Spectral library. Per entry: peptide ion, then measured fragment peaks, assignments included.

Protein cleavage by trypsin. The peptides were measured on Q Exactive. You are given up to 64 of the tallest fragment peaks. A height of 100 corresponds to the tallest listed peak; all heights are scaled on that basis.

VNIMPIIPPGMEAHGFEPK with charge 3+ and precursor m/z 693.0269
104.053 5 imm(M)
110.072 3 imm(H)
111.983 3
120.081 18 imm(F)
127.086 1
129.103 11 y1-18
130.086 5 y1-17
136.076 9
141.102 3
147.113 8 y1
159.091 2
166.054 1
169.097 6
183.051 2
183.149 37 internal PI-28
185.165 11
186.124 4 a2
197.092 10 b2-17
199.145 3
201.122 2
211.145 48 internal PI
213.160 3
214.119 95 b2
226.155 7 y2-18
228.134 9 internal NI
244.166 23 y2
280.091 1
282.182 2
299.208 4 a3
324.228 6 internal PII
327.203 25 b3
342.185 9 internal IMP
399.271 7
427.272 2
453.645 2
471.198 3 internal HGFE
498.272 2
529.338 2
650.300 3
714.358 3 y6
720.316 4
914.449 2
956.383 4
1053.444 25
1102.488 5
1199.540 31
1278.585 4 y12-18
1296.608 100 y12
1298.589 3
Confidence: 0.99

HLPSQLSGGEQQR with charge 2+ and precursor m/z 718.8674
110.072 9 imm(H)
129.103 2
136.076 2
138.067 2
147.113 2
175.120 2 y1
178.134 4
199.908 2
206.129 1
223.156 28 a2
226.155 2
234.146 2
244.166 12
251.151 24 b2
260.089 2
292.129 10
313.152 2 internal PSQ
357.249 3
363.167 26
373.174 2
394.455 1
428.289 2
431.237 3 y3
448.257 3
459.228 2
476.251 4
593.798 1 y11^2+
674.325 3 y6
761.354 9 y7
874.439 6 y8
1002.506 3 y9
1089.527 5 y10
1168.577 3 y11-18
1169.566 3 y11-17
1186.583 100 y11
Confidence: 0.99

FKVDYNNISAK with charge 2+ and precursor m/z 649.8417
101.108 1 imm(K)
110.071 2
120.081 15 imm(F)
129.102 100 y1-18
130.086 5 y1-17
136.076 4 imm(Y)
147.113 8 y1
172.072 1
175.119 1
183.150 2
200.000 2
200.140 2 y2-18
210.161 2
218.150 5 y2
229.093 2 internal NN
231.150 6
256.166 6
259.145 3 b2-17
276.171 16 b2
278.115 2 internal YN
279.097 1 internal DY
305.182 12 y3
342.179 2 internal NNI
357.229 3 b3-18
371.193 1
375.239 10 b3
392.157 1 internal YNN
418.267 4 y4
455.262 2
490.157 2
507.186 6 internal DYNN
530.575 3
532.310 4 y5
575.248 2
606.255 3
620.266 4
622.406 2
646.352 6 y6
702.310 1
719.337 2
792.397 1 y7-17
809.415 15 y7
881.419 1 b7
924.444 30 y8
1006.492 3 y9-17
1023.513 44 y9
1151.610 9 y10
1299.682 5
Confidence: 0.99